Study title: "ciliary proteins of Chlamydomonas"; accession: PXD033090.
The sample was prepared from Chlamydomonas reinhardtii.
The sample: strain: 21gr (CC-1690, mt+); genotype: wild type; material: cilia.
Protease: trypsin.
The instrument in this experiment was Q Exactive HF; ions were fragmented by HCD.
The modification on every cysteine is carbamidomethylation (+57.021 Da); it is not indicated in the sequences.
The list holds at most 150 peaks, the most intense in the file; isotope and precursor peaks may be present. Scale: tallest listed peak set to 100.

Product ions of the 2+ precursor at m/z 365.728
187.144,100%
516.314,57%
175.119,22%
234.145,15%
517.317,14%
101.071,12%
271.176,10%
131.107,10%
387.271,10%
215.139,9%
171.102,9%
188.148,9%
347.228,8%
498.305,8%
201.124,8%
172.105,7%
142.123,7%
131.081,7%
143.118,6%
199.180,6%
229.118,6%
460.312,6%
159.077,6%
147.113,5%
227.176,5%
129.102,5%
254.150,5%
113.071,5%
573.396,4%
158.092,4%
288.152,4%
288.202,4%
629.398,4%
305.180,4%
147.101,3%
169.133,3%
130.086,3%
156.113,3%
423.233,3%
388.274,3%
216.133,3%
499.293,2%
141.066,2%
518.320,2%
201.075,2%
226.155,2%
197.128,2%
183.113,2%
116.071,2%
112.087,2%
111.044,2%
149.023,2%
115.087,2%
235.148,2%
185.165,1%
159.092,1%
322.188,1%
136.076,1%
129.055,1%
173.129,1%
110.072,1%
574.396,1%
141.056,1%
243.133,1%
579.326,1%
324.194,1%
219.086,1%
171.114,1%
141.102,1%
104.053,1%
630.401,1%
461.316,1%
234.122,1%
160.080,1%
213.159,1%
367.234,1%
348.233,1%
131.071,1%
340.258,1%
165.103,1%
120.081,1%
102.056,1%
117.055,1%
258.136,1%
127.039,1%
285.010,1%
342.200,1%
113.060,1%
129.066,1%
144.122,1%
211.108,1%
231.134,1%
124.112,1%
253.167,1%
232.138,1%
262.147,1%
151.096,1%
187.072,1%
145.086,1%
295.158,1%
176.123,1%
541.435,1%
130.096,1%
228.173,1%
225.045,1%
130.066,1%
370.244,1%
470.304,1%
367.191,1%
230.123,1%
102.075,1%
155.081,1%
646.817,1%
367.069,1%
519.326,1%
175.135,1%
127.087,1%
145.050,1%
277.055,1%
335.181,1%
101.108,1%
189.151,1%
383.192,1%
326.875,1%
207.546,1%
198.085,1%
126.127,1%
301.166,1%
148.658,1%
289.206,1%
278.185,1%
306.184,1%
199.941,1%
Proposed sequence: TVKPASK
How sure: probable
Other candidates: n/a
PTMs: none
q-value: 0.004
Interpreted peaks: 101.108 is immonium K, 129.102 is y1-H2O, 130.086 is y1-NH3, 147.113 is y1, 173.129 is a2, 183.113 is b2-H2O, 201.124 is b2, 216.133 is y2-H2O, 234.145 is y2, 235.148 is y2 isotope, 288.152 is y3-NH3, 305.180 is y3, 306.184 is y3 isotope, 629.398 is y6, 630.401 is y6 isotope